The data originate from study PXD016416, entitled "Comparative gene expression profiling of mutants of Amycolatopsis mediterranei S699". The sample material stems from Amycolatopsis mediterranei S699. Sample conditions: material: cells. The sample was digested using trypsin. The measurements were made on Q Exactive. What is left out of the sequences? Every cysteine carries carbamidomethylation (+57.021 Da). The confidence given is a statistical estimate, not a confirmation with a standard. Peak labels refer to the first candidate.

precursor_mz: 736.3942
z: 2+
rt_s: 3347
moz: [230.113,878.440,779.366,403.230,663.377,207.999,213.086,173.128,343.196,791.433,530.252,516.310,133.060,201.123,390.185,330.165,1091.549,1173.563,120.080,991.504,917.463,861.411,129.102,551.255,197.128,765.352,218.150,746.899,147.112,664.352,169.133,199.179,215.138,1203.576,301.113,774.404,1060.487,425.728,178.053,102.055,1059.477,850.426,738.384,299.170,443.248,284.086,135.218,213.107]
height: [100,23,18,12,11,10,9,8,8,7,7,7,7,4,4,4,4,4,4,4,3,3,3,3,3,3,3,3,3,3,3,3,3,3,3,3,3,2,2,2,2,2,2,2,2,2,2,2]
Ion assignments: 133.060 y1 +N, 230.113 y2 +P, 343.196 y3 +L, 201.123 b2 +TV, 330.165 b3 +E, 443.248 b4 +L, 213.086 y2-NH3, 173.128 a2, 169.133 int(PV-CO), 197.128 int(PV), 215.138 int(LT), 102.055 Imm-E, 120.080 Imm-F
Best hit: TVELTFGGQPVLPN
Posterior probability: 0.90
Other possibilities: none in contention
Error: +1.4 ppm
Matched intensity: 48%
Cleavages seen: 6 of 13
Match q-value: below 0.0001
Species: Amycolatopsis mediterranei
Neutral mass: 1470.774 Da